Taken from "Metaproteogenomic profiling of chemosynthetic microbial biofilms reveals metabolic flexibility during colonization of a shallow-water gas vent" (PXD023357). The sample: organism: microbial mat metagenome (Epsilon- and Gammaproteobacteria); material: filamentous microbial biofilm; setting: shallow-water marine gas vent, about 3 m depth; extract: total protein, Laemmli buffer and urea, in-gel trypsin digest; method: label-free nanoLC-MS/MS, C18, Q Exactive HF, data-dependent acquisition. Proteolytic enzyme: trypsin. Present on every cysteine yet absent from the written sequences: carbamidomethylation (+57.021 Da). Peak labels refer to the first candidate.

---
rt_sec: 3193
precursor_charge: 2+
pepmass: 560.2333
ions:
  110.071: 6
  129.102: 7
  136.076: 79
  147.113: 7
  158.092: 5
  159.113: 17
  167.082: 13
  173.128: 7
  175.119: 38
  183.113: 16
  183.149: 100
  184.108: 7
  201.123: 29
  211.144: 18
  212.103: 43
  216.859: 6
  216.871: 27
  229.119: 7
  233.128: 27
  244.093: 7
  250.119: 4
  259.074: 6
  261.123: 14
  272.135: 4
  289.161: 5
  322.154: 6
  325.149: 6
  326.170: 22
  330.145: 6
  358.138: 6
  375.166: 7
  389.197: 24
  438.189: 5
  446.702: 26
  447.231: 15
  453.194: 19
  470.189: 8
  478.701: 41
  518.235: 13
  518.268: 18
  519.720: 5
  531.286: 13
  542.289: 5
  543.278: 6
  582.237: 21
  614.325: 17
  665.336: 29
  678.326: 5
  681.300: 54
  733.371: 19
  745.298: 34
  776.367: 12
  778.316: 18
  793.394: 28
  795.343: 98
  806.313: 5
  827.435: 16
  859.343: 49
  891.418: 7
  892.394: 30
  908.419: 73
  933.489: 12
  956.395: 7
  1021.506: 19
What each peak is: [(175.119, "y1"), (322.154, "y2"), (453.194, "y3"), (582.237, "y4"), (745.298, "y5"), (859.343, "y6"), (956.395, "y7"), (478.701, "y7++"), (261.123, "b2"), (375.166, "b3"), (158.092, "y1-NH3"), (389.197, "y3-CH4SO"), (518.235, "y4-CH4SO"), (681.300, "y5-CH4SO"), (795.343, "y6-CH4SO"), (892.394, "y7-CH4SO"), (446.702, "y7-CH4SO++"), (470.189, "y7-NH3++"), (358.138, "b3-NH3"), (233.128, "a2"), (136.076, "immonium Y")]
Leading candidate: YPNYEMM[Oxidation]R (high, 90%); or YPNYEM[Oxidation]MR (very low, 10%)
Positional isomers that this scan does not fully resolve.
Calculated monoisotopic mass: 1118.4525 Da; Precursor mass error: -0.4 ppm; Matched intensity: 47%; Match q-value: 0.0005